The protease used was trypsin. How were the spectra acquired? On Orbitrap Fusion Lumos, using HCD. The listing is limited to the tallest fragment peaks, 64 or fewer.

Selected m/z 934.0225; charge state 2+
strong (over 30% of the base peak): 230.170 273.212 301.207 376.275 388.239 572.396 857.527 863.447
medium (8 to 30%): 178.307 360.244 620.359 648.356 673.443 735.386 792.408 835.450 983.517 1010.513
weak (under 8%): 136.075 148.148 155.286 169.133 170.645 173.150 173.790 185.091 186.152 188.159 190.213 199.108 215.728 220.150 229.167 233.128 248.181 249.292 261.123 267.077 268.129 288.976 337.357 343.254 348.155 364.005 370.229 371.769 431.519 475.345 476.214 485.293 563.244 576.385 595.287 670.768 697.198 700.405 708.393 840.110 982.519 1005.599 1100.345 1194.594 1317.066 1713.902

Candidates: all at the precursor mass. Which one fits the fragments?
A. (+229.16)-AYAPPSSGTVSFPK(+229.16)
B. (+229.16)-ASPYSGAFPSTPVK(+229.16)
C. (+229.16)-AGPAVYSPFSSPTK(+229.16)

Select B ((+229.16)-ASPYSGAFPSTPVK(+229.16)). The b and y ion matches total 2 for A, 14 for B and 2 for C.

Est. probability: 99%
Ions assigned: y1 at 376.275 | y2 at 475.345 | y3 at 572.396 | y4 at 673.443 | y6 at 857.527 | b1 at 301.207 | b2 at 388.239 | b3 at 485.293 | b4 at 648.356 | b5 at 735.386 | b6 at 792.408 | b7 at 863.447 | b8 at 1010.513 | b10 at 1194.594 | b2-H2O at 370.229 | a1 at 273.212 | a2 at 360.244 | a4 at 620.359 | a7 at 835.450 | a8 at 982.519 | int. SP at 185.091 | int. TP at 199.108 | int. PY-CO at 233.128 | int. PY at 261.123 | int. SPY at 348.155 | int. PYSGA at 476.214 | immonium Y at 136.075 | cleaved tag at 230.170